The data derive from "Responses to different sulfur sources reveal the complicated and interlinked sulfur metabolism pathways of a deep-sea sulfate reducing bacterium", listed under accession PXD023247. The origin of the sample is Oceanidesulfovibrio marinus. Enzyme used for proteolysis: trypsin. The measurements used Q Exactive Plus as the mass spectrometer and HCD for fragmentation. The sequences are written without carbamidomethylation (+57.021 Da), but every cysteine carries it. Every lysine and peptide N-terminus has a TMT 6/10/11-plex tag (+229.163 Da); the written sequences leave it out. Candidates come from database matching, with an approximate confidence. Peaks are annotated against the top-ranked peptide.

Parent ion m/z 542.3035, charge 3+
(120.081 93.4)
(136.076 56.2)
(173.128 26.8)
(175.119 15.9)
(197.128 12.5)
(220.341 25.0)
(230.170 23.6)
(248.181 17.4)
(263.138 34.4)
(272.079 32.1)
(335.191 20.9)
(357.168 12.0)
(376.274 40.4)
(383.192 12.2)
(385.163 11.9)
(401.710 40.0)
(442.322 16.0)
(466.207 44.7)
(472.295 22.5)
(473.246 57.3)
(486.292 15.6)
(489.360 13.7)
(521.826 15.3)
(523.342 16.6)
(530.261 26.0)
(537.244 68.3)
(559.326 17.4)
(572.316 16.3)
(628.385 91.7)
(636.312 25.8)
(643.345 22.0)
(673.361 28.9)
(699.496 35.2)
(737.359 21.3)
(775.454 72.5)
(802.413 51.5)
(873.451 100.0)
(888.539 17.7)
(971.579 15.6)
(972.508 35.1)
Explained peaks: F immonium = 120.081, b4 = 628.385, b5 = 775.454, y5 = 537.244, y5-CH4SO = 473.246, y4 = 466.207, y7-CH4SO = 673.361, y6 = 636.312, whole tag = 230.170, y7 = 737.359, b6 = 888.539, y6-CH4SO = 572.316, b2 = 442.322, y1 = 175.119, b7-H2O = 971.579
First choice: LVADFLTVAGM(+15.99)SR
Match probability: 99%
Mods: oxidation on M11; Formula: C69[13C]4H122N17[15N]O21S; Precursor error: +1.8 ppm; Bonds covered: 8 of 12; Taxon: Oceanidesulfovibrio marinus; Order taken from the database: L1-V2, A3-D4, G10-S12